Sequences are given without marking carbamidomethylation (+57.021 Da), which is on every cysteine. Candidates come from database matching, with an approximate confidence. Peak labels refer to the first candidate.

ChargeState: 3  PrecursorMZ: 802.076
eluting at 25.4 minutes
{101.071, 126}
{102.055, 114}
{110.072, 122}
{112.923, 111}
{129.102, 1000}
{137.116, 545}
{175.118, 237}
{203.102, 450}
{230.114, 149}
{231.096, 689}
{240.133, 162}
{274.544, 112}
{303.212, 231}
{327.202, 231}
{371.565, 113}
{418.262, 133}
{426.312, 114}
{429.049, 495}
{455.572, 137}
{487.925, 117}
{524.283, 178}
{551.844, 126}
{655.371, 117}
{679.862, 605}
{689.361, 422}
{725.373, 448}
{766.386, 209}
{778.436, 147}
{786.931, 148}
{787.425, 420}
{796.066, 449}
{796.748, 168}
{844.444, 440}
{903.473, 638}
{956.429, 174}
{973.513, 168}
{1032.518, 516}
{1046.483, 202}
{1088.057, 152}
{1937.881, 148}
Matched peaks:
- 231.096: b2
- 903.473: y7
- 679.862: y11++
- 1032.518: y8
- 203.102: a2
- 796.066: precursor-H2O+++
- 725.373: y18+++
- 844.444: y14++
- 689.361: y5
- 175.118: y1
- 303.212: y2
- 327.202: PTK internal
- 1046.483: b9
- 230.114: TQ internal
- 786.931: y13++
- 101.071: imm Q
- 102.055: imm E
Proposed sequence: TETQEKN[Deamidated]TLPTKETIEQEKR (85%)
Modified residues: deamidation on N7 | Monoisotopic mass: 2403.2129 Da | Intensity explained: 54% | Protein: Thymosin beta-10 (TMSB10, P63313) | Taxon: Homo sapiens | Precursor neutral mass: 2403.206 Da

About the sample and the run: The sample was obtained from Homo sapiens. Sample details: material: cell lysate; method: SILAC, Q Exactive; silac pair: MCF-10A vs MCF-7. Protein cleavage by trypsin. Precursors were fragmented using HCD.